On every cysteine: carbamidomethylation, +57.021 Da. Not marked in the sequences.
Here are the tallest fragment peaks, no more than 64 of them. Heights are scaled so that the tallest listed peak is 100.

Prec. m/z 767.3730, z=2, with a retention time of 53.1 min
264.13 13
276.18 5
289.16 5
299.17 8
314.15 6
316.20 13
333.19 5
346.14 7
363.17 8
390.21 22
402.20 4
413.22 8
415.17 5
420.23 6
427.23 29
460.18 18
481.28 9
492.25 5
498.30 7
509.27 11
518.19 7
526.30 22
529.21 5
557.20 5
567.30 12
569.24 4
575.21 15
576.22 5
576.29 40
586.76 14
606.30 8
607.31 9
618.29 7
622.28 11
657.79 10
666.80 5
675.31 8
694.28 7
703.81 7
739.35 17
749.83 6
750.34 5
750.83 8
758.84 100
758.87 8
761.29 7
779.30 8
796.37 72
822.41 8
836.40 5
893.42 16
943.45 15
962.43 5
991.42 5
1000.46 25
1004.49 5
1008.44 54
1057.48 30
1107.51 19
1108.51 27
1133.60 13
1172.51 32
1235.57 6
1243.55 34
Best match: LANQVN[Deamidated]GTEWSWK (very high)
Formula: C69H100N18O22
Mass error: +3.6 ppm
Explained intensity: 26%
Backbone bonds with an ion: 9 of 12
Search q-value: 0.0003
Measured neutral mass: 1532.731 Da
Fragment matches: 333.19 [y2], 420.23 [y3], 606.30 [y4], 836.40 [y6], 893.42 [y7], 1008.44 [y8], 1107.51 [y9], 1235.57 [y10], 618.29 [y10^2], 675.31 [y11^2], 299.17 [b3], 427.23 [b4], 526.30 [b5], 991.42 [y8-NH3], 666.80 [y11-NH3^2], 509.27 [b5-NH3], 498.30 [a5], 758.87 [precursor-NH3^2], 314.15 [int(ANQ)], 413.22 [int(ANQV)]

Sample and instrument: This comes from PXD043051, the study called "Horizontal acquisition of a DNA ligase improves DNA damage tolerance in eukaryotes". Sample from Adineta vaga. For digestion, trypsin was used. The instrument was timsTOF Pro.